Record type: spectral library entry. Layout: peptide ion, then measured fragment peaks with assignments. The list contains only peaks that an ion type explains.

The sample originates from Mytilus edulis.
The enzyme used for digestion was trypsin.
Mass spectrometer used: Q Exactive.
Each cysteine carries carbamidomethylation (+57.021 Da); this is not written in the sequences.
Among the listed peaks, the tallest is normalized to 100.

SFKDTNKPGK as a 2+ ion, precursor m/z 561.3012
84.081(48) [imm. K-NH3]
87.056(5) [imm. N]
120.081(8) [imm. F]
129.102(100) [y(1)-H2O]
147.113(5) [y(1)]
204.134(13) [y(2)]
207.113(62) [a(2)]
235.106(4) [b(2)]
272.172(7) [y(5)++]
283.175(3) [y(3)-H2O]
301.187(46) [y(3)]
435.740(17) [y(8)-NH3++]
444.252(35) [y(8)++]
552.294(5) [precursor-H2O++]
644.373(21) [y(6)]
759.395(47) [y(7)]
821.411(4) [b(7)]
887.488(21) [y(8)]
Estimated confidence: high

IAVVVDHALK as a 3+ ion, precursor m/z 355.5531
84.081(7) [imm. K-NH3]
86.096(100) [imm. L/I]
110.071(7) [imm. H]
129.102(7) [y(1)-H2O]
130.086(5) [y(1)-NH3]
143.117(32) [internal-AV-CO]
147.112(7) [y(1)]
157.133(15) [a(2)]
171.112(16) [internal-AV]
171.148(25) [internal-VV-CO]
185.128(10) [b(2)]
199.143(6) [internal-VV]
209.102(7) [internal-HA]
253.092(5) [internal-DH]
260.196(2) [y(2)]
270.180(2) [internal-AVV]
322.186(2) [internal-HAL]
324.129(10) [internal-DHA]
331.233(5) [y(3)]
352.160(8) [internal-VDH]
391.231(3) [y(7)++]
437.212(4) [internal-DHAL]
468.291(11) [y(4)]
579.348(3) [b(6)-H2O]
583.317(12) [y(5)]
664.375(2) [y(6)-H2O]
682.385(21) [y(6)]
781.453(15) [y(7)]
Estimated confidence: high